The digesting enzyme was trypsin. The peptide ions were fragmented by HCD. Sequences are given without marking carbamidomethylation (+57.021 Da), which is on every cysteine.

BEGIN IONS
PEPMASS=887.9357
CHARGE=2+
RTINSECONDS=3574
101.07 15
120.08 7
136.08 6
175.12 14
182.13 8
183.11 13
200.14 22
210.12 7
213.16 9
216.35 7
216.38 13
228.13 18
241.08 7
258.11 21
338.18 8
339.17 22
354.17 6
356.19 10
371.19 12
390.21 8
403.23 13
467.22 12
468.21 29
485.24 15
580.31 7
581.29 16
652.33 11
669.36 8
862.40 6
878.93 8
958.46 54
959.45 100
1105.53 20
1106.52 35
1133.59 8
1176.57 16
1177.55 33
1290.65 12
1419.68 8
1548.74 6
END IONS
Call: QVQELAFPGSAQ(deam)DVER
How sure: very likely
Matched intensity: 72%; Bonds covered: 9 of 15; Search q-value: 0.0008; Measured neutral mass: 1773.857 Da; Residues the ladder does not order: Q1-V2, G9-D13, V14-E15
Explained peaks: 175.12 = y1; 403.23 = y3; 862.40 = y8; 959.45 = y9; 1106.52 = y10; 1177.55 = y11; 1290.65 = y12; 1419.68 = y13; 228.13 = b2; 356.19 = b3; 485.24 = b4; 669.36 = b6; 210.12 = b2-H2O; 338.18 = b3-H2O; 339.17 = b3-NH3; 467.22 = b4-H2O; 468.21 = b4-NH3; 580.31 = b5-H2O; 581.29 = b5-NH3; 652.33 = b6-NH3; 101.07 = a1; 200.14 = a2; 878.93 = p-H2O++; 258.11 = int(QE); 371.19 = int(QEL); 120.08 = immonium F